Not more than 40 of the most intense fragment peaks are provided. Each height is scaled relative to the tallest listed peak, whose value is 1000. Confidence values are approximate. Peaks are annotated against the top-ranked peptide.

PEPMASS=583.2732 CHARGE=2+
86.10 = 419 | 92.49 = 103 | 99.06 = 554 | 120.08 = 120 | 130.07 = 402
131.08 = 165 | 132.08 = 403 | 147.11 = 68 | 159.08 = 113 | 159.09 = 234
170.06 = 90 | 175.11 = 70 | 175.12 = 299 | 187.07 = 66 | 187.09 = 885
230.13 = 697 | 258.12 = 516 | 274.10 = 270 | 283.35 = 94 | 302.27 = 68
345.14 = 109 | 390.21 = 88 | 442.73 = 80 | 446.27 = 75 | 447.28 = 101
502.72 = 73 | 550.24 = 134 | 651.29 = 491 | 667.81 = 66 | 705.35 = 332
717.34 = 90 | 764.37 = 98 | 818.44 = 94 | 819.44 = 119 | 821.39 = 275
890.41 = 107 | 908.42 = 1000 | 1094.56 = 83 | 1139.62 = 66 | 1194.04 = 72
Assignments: 175.12 is y1, 390.21 is y3, 550.24 is y4, 651.29 is y5, 764.37 is y6, 821.39 is y7, 908.42 is y8, 258.12 is b2, 890.41 is y8-H2O, 230.13 is a2, 86.10 is imm(L/I), 159.09 is imm(W)
Likeliest peptide: AWSGLTC(+57.02)SQR (confidence 0.99)
Formula: C48H76N16O16S
Error: -2.4 ppm
Share of listed intensity explained: 47%
Bonds covered: 7 of 9
Protein match: Aldehyde dehydrogenase 16 family, member A1 (aldh16a1, A0A8C4HNL2)
Protein positions: 91-100
Order not shown by the fragments: A1-W2, S8-Q9
Further peaks fit a co-eluting peptide: SADAIGSDALSR, charge 2, m/z 581.79; its peaks: 159.08 is b2, 274.10 is b3, 345.14 is b4, 446.27 is y4, 705.35 is y7, 818.44 is y8

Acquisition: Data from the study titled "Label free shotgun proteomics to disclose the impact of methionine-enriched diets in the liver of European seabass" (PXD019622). The sample analysed here came from Dicentrarchus labrax. Experimental condition: material: liver; time: 85 days of feeding. Digest: trypsin. Mass spectrometer: Q Exactive.